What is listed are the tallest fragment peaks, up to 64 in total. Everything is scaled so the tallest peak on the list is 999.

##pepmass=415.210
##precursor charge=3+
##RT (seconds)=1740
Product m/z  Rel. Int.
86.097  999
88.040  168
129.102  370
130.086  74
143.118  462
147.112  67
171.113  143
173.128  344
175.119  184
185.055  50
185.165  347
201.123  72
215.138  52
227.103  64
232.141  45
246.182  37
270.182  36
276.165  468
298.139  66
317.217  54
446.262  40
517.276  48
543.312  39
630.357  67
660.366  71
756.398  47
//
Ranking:
* DNDDKLPEAVK, 0.99
Matched intensity: 43%
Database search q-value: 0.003
Order not fixed by the main ion series: D1-L6
Matched peaks:
- Imm-L/I, 86.097
- a1, 88.040
- y1-H2O, 129.102
- y1-NH3, 130.086
- y1, 147.112
- y2, 246.182
- int PEA, 298.139
- y3, 317.217
- y4, 446.262
- y5, 543.312

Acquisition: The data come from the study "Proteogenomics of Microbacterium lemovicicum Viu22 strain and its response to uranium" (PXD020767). The sample is from Microbacterium sp. LEw-1055. Protease used: trypsin. Instrument of acquisition: Q Exactive HF.